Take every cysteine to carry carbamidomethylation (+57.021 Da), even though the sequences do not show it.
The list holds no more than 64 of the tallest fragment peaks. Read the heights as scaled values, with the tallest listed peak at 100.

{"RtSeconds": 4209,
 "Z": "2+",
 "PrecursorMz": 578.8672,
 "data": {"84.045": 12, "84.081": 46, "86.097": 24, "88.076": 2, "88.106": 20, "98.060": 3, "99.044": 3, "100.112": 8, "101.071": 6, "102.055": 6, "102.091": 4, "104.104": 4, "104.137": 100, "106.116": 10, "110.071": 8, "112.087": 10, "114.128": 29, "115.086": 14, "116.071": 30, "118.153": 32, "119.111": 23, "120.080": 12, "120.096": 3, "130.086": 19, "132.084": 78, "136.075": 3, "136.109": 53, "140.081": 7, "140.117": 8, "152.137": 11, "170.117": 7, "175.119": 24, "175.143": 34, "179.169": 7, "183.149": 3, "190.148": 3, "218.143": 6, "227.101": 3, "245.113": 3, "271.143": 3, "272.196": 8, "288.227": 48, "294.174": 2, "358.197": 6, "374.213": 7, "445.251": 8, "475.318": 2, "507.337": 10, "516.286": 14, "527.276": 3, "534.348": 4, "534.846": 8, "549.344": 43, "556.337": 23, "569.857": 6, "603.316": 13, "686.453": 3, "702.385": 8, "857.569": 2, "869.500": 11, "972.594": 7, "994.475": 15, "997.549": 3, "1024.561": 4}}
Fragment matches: 86.097 = immonium L/I | 112.087 = immonium R-17 | 175.119 = y1 | 569.857 = precursor-18^2
Top candidate: MRRRLRLR - 60%
Observed mass: 1155.720 Da

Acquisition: In terms of species, the sample is from Homo sapiens. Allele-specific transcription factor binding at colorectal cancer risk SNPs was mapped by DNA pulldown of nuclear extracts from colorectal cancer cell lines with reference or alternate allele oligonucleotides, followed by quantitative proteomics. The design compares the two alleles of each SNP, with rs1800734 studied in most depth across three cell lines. Enzyme: trypsin. The data were collected using HCD fragmentation.